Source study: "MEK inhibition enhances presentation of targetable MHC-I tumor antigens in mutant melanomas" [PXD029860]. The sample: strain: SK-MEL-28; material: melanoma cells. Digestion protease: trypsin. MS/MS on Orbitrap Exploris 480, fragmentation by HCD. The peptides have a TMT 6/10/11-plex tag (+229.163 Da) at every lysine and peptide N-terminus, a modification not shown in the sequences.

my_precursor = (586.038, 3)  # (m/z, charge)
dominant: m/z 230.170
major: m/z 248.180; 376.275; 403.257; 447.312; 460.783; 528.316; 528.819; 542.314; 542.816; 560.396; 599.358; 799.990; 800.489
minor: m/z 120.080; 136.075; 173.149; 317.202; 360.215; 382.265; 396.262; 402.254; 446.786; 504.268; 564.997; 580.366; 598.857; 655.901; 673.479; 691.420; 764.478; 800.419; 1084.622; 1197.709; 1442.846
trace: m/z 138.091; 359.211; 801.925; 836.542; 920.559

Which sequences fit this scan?
KGFEYILAK
How sure: secure, 99%
Runners-up: none found

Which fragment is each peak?
imm(F) (120.080) | imm(Y) (136.075) | whole tag (230.170) | y1+ (376.275) | b3++ (396.262) | y2+ (447.312) | b4++ (460.783) | b5++ (542.314) | b5++ iso1 (542.816) | y3+ (560.396) | precursor-NH3+++ (580.366) | b6++ (598.857) | y4+ (673.479) | y5+ (836.542) | b4+ (920.559)

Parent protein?
PRELI domain-containing protein 1, mitochondrial (PRELID1, Q9Y255), residues 160 to 168.

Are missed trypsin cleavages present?
1, C-terminal to K1.